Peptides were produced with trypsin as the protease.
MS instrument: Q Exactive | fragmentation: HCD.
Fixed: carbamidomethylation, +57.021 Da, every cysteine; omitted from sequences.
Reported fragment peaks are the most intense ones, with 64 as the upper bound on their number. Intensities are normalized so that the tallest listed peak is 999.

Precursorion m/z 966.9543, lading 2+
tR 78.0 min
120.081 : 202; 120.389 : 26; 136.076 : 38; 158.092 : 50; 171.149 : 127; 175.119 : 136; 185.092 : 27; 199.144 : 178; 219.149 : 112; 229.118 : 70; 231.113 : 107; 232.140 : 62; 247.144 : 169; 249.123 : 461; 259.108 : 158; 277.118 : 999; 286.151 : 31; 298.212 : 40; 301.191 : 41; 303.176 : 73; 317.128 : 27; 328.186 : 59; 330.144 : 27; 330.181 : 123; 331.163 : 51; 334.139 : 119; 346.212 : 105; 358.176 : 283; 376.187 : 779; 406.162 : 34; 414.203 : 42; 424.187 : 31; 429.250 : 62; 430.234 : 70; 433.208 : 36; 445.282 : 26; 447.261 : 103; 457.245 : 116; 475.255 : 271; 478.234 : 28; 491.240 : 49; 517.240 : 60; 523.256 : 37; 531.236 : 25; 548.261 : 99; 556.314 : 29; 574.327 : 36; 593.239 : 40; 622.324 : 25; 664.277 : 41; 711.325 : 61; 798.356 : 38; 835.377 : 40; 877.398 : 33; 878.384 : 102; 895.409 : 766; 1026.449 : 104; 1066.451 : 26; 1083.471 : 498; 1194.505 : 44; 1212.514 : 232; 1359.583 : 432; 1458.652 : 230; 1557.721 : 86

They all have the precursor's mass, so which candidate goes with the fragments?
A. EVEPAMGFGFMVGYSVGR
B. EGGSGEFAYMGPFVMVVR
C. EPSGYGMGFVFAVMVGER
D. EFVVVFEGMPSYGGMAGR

Answer: D
Totals of matched b and y ions: 3 for A, 1 for B, 1 for C and 18 for D.

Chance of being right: 99%
Labelled peaks:
mz,ion
120.081,imm. F
136.076,imm. Y
158.092,y(1)-NH3
171.149,int(VV-CO)
175.119,y(1)
185.092,int(PS)
199.144,int(VV)
219.149,int(FV-CO)
232.140,y(2)
247.144,int(FV)
249.123,a(2)
259.108,b(2)-H2O
277.118,b(2)
286.151,y(3)-NH3
298.212,int(VVV)
303.176,y(3)
317.128,int(GGMA)
334.139,int(FEG)
346.212,int(FVV)
358.176,b(3)-H2O
376.187,b(3)
433.208,int(VFEG)
445.282,int(FVVV)
447.261,a(4)
457.245,b(4)-H2O
475.255,b(4)
491.240,y(5)
531.236,y(6)-NH3
548.261,y(6)
556.314,b(5)-H2O
574.327,b(5)
593.239,int(PSYGGM)
711.325,y(7)
798.356,y(8)
877.398,y(9)-H2O
878.384,y(9)-NH3
895.409,y(9)
1026.449,y(10)
1066.451,y(11)-NH3
1083.471,y(11)
1194.505,y(12)-H2O
1212.514,y(12)
1359.583,y(13)
1458.652,y(14)
1557.721,y(15)